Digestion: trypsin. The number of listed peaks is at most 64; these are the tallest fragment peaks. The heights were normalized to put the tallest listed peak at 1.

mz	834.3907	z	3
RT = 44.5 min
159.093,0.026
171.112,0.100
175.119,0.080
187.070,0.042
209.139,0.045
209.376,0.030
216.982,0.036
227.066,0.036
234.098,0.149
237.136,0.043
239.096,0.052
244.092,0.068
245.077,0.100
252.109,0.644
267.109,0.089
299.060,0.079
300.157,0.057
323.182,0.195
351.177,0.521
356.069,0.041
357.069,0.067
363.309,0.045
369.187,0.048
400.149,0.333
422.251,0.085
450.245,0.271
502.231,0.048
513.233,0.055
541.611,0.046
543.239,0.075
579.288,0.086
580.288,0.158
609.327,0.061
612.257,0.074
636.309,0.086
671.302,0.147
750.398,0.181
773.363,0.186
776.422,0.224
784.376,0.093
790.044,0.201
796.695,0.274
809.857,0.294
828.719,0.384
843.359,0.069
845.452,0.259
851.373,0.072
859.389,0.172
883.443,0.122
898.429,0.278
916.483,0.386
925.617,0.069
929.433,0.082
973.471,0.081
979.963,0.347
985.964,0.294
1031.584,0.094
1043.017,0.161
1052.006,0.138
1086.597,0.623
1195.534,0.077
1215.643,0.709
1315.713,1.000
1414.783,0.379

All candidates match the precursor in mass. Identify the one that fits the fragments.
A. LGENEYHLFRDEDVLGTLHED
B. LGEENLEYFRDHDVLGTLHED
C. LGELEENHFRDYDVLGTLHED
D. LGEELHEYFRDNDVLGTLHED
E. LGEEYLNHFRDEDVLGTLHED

Option A, LGENEYHLFRDEDVLGTLHED.

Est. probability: 0.99
Matched peaks:
m/z 171.112: b2
m/z 245.077: y2-18
m/z 300.157: b3
m/z 400.149: y3
m/z 513.233: y4
m/z 543.239: b5
m/z 671.302: y6
m/z 773.363: y13^2
m/z 784.376: y7
m/z 796.695: y20^3
m/z 809.857: b13^2
m/z 828.719: p-17^3
m/z 843.359: b7
m/z 859.389: b14^2
m/z 883.443: y8
m/z 898.429: y15^2
m/z 979.963: y16^2
m/z 985.964: b17-18^2
m/z 1043.017: b18-17^2